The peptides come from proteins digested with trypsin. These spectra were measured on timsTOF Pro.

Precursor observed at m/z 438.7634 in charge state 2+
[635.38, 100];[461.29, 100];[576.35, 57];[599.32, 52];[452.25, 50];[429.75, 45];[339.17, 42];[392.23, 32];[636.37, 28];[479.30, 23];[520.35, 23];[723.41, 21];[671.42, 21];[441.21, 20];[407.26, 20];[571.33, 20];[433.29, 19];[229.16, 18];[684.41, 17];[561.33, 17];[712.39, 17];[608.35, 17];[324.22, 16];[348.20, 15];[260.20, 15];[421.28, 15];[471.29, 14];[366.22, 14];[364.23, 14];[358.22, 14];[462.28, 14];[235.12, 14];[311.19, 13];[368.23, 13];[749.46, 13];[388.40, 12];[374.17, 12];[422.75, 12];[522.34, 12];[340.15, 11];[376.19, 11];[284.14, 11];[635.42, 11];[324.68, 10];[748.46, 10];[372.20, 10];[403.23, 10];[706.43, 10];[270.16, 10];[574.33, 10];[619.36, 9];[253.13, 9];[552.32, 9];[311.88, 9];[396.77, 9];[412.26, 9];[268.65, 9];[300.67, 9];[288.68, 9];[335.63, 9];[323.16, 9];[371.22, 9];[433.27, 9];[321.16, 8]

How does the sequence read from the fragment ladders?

The precursor appears at m/z 438.7634 with charge 2+; its neutral mass is 875.512 Da.

The y series is read from the C-terminus and starts from water plus a proton (19.018):
y2 260.20: +241.18 = possibly K + L/I
y3 407.26: +147.06 = F
y4 520.35: +113.09 = L/I
y5 635.38: +115.03 = D
y6 748.46: +113.08 = L/I
Last y ion to whole peptide (MH+): 128.06 = Q

These steps get as far as QLDLF[gap 241.18], leaving the gaps open. L stands for leucine or isoleucine, which have the same mass.

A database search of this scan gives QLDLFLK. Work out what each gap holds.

LK accounts for the 241.18 gap (calc. 241.179).
Whole peptide: calculated 875.512 Da, measured 875.512.

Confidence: 0.98
Marked peaks:
260.20	y2
339.17	b3-H2O
340.15	b3-NH3
366.22	y6-NH3++
376.19	internal DLF
407.26	y3
429.75	prec-H2O++
452.25	b4-H2O
520.35	y4
599.32	b5-H2O
635.38	y5
712.39	b6-H2O
748.46	y6